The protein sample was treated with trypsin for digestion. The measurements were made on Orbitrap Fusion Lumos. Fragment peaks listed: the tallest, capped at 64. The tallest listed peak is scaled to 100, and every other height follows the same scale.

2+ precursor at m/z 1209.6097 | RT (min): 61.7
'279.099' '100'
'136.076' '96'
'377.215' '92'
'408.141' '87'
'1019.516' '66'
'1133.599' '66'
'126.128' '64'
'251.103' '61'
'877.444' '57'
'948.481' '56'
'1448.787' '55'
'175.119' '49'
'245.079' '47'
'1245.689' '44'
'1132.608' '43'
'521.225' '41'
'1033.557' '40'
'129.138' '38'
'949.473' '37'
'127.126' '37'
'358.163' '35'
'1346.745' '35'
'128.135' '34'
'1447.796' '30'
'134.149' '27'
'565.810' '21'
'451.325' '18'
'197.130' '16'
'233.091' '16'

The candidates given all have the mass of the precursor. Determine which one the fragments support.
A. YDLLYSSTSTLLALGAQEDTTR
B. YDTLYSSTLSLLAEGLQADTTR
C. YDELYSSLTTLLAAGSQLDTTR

Answer C: YDELYSSLTTLLAAGSQLDTTR. How many b and y ions does each candidate match? 3 for A, 3 for B and 12 for C.

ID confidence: 0.99
Peak labels: 136.08 is immonium Y, 175.12 is y(1), 245.08 is int. DE, 251.10 is a(2), 279.10 is b(2), 358.16 is int. DEL, 377.22 is y(3), 408.14 is b(3), 521.23 is b(4), 877.44 is y(8), 948.48 is y(9), 1019.52 is y(10), 1132.61 is y(11), 1245.69 is y(12), 1346.75 is y(13), 1447.80 is y(14)